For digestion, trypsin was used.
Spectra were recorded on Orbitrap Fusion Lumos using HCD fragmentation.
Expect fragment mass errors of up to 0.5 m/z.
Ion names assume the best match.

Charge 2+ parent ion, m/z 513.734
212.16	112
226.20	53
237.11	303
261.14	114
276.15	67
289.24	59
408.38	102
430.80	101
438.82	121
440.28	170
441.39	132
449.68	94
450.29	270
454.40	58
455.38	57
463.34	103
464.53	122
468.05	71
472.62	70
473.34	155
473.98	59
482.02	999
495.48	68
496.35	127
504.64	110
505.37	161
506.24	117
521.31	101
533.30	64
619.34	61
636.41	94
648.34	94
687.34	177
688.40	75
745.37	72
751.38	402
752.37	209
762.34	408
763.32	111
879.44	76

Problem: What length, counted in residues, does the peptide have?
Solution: Its length is 8 residues.

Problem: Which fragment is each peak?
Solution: 261.14 = y2 or y4^2+, 276.15 = b2, 408.38 = y3, 440.28 = y7^2+, 504.64 = parent-H2O^2+, 506.24 = b4, 521.31 = y4, 636.41 = y5, 751.38 = y6, 752.37 = y6 isotope, 879.44 = y7

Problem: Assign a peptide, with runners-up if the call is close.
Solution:
* M[Oxidation]KDDLM[Oxidation]NK: 99%